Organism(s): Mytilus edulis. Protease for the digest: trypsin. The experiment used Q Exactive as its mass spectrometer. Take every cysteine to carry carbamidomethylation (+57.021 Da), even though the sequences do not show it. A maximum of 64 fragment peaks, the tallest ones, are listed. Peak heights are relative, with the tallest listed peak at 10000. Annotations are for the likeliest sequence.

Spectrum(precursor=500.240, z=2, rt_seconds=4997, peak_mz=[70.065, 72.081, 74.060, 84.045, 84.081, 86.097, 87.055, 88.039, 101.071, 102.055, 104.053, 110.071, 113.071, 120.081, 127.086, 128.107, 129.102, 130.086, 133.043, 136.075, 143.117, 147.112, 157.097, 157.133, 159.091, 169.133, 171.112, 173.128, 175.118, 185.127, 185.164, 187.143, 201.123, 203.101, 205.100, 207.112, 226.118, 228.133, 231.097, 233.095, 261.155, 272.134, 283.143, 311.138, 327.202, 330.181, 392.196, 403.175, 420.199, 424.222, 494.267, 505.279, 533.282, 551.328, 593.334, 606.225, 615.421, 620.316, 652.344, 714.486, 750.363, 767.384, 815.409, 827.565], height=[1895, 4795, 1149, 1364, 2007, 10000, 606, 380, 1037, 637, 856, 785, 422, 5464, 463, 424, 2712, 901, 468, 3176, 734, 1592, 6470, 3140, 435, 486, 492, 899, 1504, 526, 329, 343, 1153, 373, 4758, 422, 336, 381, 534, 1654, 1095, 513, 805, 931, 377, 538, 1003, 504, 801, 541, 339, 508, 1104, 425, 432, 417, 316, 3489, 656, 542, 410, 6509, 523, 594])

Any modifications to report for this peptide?
No reportable modification.

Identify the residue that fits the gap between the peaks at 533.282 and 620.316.
The separation is 87.034, consistent with serine (S) at residue mass 87.032.

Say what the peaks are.
- 175.118: y1 +R
- 420.199: y3 +MN
- 533.282: y4 +L
- 620.316: y5 +S
- 767.384: y6 +F
- 233.095: b2 +TM
- 272.134: y2-NH3
- 403.175: y3-NH3
- 750.363: y6-NH3
- 74.060: a1
- 205.100: a2
- 173.128: SL-CO internal
- 201.123: SL internal
- 86.097: immonium L/I
- 87.055: immonium N
- 104.053: immonium M
- 120.081: immonium F

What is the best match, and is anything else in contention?
TMFSLMNR
Confidence: 99%
Competing matches: none

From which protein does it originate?
V-type proton ATPase subunit H (MEDL_20398, A0A8S3RBV9), residues 84 to 91.

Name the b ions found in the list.
b2.